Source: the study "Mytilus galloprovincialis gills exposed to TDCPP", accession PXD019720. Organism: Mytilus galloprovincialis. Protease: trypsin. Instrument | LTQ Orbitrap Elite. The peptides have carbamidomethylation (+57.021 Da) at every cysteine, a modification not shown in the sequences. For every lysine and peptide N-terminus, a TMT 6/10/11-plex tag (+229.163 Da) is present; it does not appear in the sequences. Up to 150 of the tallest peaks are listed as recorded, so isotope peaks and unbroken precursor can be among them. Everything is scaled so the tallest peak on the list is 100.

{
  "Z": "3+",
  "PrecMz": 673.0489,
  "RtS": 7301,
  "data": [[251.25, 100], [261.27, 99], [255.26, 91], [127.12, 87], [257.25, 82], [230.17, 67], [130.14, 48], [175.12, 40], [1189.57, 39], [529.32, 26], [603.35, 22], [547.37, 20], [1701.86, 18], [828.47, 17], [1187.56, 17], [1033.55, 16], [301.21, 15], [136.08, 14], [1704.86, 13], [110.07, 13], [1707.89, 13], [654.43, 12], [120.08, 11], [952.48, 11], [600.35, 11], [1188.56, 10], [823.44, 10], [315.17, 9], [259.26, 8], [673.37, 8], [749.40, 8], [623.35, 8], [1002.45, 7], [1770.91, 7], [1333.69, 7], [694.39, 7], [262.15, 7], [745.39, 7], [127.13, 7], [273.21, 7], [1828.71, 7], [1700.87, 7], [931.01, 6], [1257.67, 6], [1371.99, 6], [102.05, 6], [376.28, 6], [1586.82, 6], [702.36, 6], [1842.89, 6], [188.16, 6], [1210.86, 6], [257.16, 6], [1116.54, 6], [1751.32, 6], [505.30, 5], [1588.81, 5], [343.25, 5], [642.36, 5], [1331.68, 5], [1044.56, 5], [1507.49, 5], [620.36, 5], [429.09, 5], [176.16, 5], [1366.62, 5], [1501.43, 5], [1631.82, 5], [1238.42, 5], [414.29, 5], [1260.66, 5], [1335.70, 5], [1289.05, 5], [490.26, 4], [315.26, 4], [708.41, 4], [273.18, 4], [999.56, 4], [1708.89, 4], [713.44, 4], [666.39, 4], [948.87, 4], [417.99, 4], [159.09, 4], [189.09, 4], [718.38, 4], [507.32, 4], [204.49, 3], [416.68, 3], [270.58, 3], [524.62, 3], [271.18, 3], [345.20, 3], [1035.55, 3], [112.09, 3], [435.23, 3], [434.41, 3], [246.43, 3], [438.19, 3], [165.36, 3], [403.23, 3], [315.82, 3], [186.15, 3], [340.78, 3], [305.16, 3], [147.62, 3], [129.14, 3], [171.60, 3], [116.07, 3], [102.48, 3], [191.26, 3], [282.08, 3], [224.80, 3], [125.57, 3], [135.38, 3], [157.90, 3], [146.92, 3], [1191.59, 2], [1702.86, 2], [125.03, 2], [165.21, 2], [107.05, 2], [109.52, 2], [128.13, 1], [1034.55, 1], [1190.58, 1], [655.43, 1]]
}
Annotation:
175.12  y1
403.23  y3
490.26  y4
603.35  y5
301.21  b1
414.29  b2
529.32  b3
600.35  b4
713.44  b5
828.47  b6
257.16  y2-NH3
1586.82  y12-NH3
273.21  a1
102.05  E immonium
112.09  R-NH3 immonium
230.17  intact tag
127.12  reporter
127.13  reporter
128.13  reporter
129.14  reporter
130.14  reporter
First choice: ALDALDKNDISEVR 90%
Calculated monoisotopic mass: 2016.1257 Da | Precursor error: -0.4 ppm | Backbone bonds with an ion: 10 of 13 | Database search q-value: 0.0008 | Source protein: Dynein heavy chain, axonemal (MGAL_10B071738, A0A8B6E1I1) | Location: 2793-2806 | Taxon: Mytilus galloprovincialis | Precursor neutral mass: 2016.125 Da | Order taken from the database: K7-D9, E12-V13